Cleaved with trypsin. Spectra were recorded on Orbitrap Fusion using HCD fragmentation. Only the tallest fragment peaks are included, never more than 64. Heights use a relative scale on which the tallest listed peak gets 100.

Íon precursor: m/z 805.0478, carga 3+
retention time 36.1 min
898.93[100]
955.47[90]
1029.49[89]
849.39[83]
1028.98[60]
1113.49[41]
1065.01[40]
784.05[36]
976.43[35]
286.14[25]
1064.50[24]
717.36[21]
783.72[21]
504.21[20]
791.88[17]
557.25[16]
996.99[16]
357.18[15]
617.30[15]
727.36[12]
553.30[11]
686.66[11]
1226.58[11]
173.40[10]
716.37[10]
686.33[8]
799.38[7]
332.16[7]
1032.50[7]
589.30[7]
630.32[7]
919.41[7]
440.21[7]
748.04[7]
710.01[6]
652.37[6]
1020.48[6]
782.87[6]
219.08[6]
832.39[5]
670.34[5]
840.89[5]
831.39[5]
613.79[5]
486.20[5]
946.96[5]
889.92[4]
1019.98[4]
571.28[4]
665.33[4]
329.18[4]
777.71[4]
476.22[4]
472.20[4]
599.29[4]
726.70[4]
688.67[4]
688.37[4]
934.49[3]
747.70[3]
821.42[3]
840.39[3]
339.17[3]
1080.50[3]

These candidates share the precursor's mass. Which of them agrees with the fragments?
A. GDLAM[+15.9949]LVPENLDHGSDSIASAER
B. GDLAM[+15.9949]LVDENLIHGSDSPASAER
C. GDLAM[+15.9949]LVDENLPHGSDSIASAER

B

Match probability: 0.99
Annotated peaks: y6 630.32 | y7 717.36 | y8 832.39 | y9 919.41 | y10 976.43 | y11 1113.49 | y11^2+ 557.25 | y12 1226.58 | y12^2+ 613.79 | y13^2+ 670.34 | y14^2+ 727.36 | y15^2+ 791.88 | y16^2+ 849.39 | y17^2+ 898.93 | y18^2+ 955.47 | y19^2+ 1028.98 | y20^2+ 1064.50 | y20^3+ 710.01 | y21^3+ 747.70 | b3 286.14 | b4 357.18 | b5 504.21 | b6 617.30 | b7 716.37 | b8 831.39 | b20^2+ 1019.98 | y16-NH3^2+ 840.89 | y17-H2O^2+ 889.92 | y18-NH3^2+ 946.96 | y19-CH4SO^2+ 996.99 | y19-NH3^2+ 1020.48 | y20-CH4SO^2+ 1032.50 | b4-H2O 339.17 | b5-CH4SO 440.21 | b5-H2O 486.20 | b6-CH4SO 553.30 | b6-H2O 599.29 | b7-CH4SO 652.37 | b15-NH3^2+ 782.87 | b16-NH3^2+ 840.39 | a4 329.18 | a5 476.22 | a6 589.30 | a7 688.37 | parent-CH4SO^3+ 783.72 | parent-NH3^3+ 799.38 | internal AM[+15.9949] 219.08 | internal LAM[+15.9949] 332.16 | internal DENL 472.20 | y21^3+ isotope 748.04 | parent-CH4SO^3+ isotope 784.05 | y19^2+ isotope 1029.49 | y20^2+ isotope 1065.01